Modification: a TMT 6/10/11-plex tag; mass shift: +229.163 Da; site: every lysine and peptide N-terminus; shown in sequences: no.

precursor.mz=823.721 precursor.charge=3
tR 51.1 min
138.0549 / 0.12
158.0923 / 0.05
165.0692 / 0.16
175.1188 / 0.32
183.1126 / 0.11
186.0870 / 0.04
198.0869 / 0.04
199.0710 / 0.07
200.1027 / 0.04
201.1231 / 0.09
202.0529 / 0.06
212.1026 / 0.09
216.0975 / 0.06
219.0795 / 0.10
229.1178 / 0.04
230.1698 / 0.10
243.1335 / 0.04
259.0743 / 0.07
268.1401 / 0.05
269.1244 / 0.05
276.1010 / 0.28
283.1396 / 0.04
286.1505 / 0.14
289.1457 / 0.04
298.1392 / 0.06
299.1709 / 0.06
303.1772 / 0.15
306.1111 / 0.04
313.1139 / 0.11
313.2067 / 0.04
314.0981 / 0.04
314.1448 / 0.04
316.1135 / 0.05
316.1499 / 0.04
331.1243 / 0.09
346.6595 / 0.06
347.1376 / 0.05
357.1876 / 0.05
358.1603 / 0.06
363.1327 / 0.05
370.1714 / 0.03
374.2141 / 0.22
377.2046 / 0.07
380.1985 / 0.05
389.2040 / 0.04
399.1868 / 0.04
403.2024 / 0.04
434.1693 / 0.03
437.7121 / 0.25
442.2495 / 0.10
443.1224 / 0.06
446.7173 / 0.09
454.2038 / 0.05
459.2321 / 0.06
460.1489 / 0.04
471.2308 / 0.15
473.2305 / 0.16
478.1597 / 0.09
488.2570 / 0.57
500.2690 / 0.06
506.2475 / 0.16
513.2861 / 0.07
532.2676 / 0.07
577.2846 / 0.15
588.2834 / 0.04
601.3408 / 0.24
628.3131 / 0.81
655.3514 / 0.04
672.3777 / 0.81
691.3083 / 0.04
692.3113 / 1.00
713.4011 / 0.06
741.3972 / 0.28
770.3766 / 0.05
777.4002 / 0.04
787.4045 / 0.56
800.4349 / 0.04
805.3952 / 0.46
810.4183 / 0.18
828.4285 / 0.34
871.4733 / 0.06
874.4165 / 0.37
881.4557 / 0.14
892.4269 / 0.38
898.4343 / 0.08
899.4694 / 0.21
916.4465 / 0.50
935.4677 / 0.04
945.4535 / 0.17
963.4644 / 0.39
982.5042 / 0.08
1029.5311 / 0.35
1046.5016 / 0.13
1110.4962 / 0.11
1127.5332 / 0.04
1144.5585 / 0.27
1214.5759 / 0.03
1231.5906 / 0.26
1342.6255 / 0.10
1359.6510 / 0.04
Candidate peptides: {"M(+15.99)EADISAM(+15.99)QSDLEDAINAQR": "99%"}
Modified residues: oxidation on M1 and oxidation on M8; Intensity explained: 82%; Bonds covered: 19 of 19; Neutral mass: 2468.141 Da; Order not fixed by the main ion series: none
Ion assignments: 692.3113 [b4], 628.3131 [b4-64], 672.3777 [y6], 488.2570 [y4], 787.4045 [y7], 916.4465 [y8], 805.3952 [b5], 963.4644 [b7], 892.4269 [b6], 874.4165 [b6-18], 1029.5311 [y9], 828.4285 [b6-64], 175.1188 [y1], 741.3972 [b5-64], 276.1010 [int M(+15.99)Q], 1144.5585 [y10], 1231.5906 [y11], 601.3408 [y5], 374.2141 [y3], 899.4694 [b7-64], 945.4535 [b7-18], 506.2475 [b2], 471.2308 [y4-17], 303.1772 [y2], 577.2846 [b3], 286.1505 [y2-17], 1046.5016 [b8-64], 183.1126 [int IS-18], 1110.4962 [b8], 313.1139 [int QSD-18], 442.2495 [b2-64], 1342.6255 [y12-17], 219.0795 [int AM(+15.99)], 230.1698 [cleaved tag], 331.1243 [int QSD], 478.1597 [int M(+15.99)QSD], 201.1231 [int IS], 898.4343 [y8-18], 377.2046 [b1], 513.2861 [b3-64], 216.0975 [int QS], 358.1603 [int DLE], 298.1392 [int DIS-18], 299.1709 [int AIN], 316.1135 [int EAD], 357.1876 [y3-17], 770.3766 [y7-17], 347.1376 [int AM(+15.99)Q], 158.0923 [y1-17], 363.1327 [int M(+15.99)QS], 243.1335 [int LE], 229.1178 [int DI], 198.0869 [int QS-18], 777.4002 [a5], 1359.6510 [y12], 306.1111 [int SAM(+15.99)], 314.1448 [int NAQ], 935.4677 [a7], 655.3514 [y6-17], 200.1027 [int AQ], 186.0870 [int NA], 316.1499 [int DIS], 1127.5332 [y10-17], 434.1693 [int SAM(+15.99)Q]

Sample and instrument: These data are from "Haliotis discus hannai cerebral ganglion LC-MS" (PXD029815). The sample material stems from Haliotis discus hannai. Ganglia lysed in urea/SDS buffer, trypsin digested, desalted, TMT 10-plex labelled, high-pH C18 fractionated into 10 fractions; EASY-nLC 1200 with Q Exactive HF-X, positive DDA, top-40 HCD. Conditions of this sample: run type: fraction series; material: cerebral ganglion; time of day: 00:00 (group D) and 12:00 (group L) mixed in TMT set. Protein cleavage by trypsin. The data were collected using HCD fragmentation.